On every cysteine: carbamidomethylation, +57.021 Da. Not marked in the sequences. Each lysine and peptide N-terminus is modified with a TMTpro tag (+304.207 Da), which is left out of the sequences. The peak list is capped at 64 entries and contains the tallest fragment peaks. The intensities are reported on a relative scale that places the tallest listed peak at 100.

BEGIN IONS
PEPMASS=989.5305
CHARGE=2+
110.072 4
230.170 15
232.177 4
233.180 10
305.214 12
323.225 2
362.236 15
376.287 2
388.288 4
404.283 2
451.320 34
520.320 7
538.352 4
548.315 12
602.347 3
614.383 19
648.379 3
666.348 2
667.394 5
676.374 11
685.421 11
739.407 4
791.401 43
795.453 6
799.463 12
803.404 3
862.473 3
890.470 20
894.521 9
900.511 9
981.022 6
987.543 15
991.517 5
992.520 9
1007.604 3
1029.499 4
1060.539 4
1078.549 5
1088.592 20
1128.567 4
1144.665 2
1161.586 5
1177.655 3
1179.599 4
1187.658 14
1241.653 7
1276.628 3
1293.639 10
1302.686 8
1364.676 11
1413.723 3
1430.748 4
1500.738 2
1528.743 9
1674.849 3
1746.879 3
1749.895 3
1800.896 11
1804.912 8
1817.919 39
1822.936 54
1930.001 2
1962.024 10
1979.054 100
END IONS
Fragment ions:
451.320 y1 +K
614.383 y2 +Y
685.421 y3 +A
799.463 y4 +N
900.511 y5 +T
987.543 y6 +S
1088.592 y7 +T
1187.658 y8 +V
1302.686 y9 +D
1430.748 y10 +Q
362.236 b1 +G
548.315 b2 +W
676.374 b3 +Q
791.401 b4 +D
890.470 b5 +V
991.517 b6 +T
1078.549 b7 +S
1179.599 b8 +T
1293.639 b9 +N
1364.676 b10 +A
1413.723 y10-NH3
1060.539 b7-H2O
1161.586 b8-H2O
520.320 a2
648.379 a3
862.473 a5
981.022 precursor-NH3++
305.214 whole tag
What it could be: {"GWQDVTSTNAYK": "99%"}
Formula: C76[13C]14H138N18[15N]4O27 | Precursor mass error: +0.6 ppm | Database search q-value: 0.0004 | Protein: Tumor protein D52 (TPD52, A0A9F5J2T5) | Residues: 89-100 | Species: Python bivittatus | Precursor neutral mass: 1977.046 Da | Order taken from the database: none

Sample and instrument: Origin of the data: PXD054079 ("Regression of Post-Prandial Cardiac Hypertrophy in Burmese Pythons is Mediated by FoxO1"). Sample from Python bivittatus. The sample: material: heart ventricle tissue; mixed: pooled feeding timepoints (TMT multiplex). Digestion: trypsin. Source instrument: Q Exactive HF-X. Peaks come from MaxQuant's processed lists, in which most multiply charged fragments are given as 1+.